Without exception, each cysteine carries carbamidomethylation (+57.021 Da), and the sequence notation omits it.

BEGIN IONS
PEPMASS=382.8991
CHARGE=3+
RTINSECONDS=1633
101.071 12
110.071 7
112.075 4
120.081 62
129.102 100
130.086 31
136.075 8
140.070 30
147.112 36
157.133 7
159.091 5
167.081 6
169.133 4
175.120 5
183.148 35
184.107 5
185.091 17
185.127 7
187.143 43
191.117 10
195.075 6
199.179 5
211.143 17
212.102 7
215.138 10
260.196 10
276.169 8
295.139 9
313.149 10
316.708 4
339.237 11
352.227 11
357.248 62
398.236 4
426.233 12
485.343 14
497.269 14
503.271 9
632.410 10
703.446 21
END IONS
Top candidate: QTTLAFKPIK
Conf.: high
Runners-up: nothing close
Calculated mass: 1145.6808 Da; Share of listed intensity explained: 81%; Protein: DNA topoisomerase 2-alpha (TOP2A, P11388); Order taken from the database: Q1-L4
Annotated peaks:
101.071 a1
120.081 Imm-F
129.102 y1-18
130.086 y1-17
147.112 y1
157.133 int LA-28
183.148 int PI-28
185.127 int LA
187.143 int TL-28
211.143 int PI
212.102 b2-18
215.138 int TL
260.196 y2
276.169 int FK
313.149 b3-18
316.708 y5^2+
339.237 y3-18
352.227 y6^2+
357.248 y3
426.233 b4-18
485.343 y4
497.269 b5-18
632.410 y5
703.446 y6

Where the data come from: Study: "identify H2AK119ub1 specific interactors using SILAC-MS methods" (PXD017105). The material is from Homo sapiens. The digesting enzyme was trypsin. Mass spectrometer: Q Exactive. Fragmentation method: HCD.